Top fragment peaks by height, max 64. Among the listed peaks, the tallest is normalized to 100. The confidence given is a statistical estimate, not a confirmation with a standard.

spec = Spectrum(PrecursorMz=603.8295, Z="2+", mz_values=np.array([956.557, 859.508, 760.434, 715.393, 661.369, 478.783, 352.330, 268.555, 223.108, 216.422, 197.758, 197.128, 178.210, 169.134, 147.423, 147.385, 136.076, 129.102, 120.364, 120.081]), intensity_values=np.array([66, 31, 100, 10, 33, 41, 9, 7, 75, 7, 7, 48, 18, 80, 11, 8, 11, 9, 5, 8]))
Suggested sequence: SYPVVGLGTWK
Conf.: 90%
Competing matches: none in contention
Chemical formula: C58H87N13O15; Error: -0.0 ppm; Explained intensity: 84%; Cleavages seen: 4 of 10; Protein match: Aldose reductase-like isoform X4 (LOC113492328, A0A7E5VBD3); Protein positions: 14-24; Protein's organism: Trichoplusia ni; Neutral mass: 1205.644 Da
What each peak is:
y1-18	129.102
imm(Y)	136.076
int. PV-28	169.134
int. PV	197.128
a2	223.108
y9(2+)	478.783
y6	661.369
y7	760.434
y8	859.508
y9	956.557

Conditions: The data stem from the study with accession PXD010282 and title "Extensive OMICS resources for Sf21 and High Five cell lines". The study covers Spodoptera frugiperda and Trichoplusia ni. Conditions of this sample: strain: High Five; material: cells; extract: tryptic peptides, high pH reversed-phase prefractionated; method: MaxQuant Andromeda peak list, HCD FTMS. Cleaved with trypsin. Where isotope peaks gave a fragment's charge, it was converted to its singly charged m/z.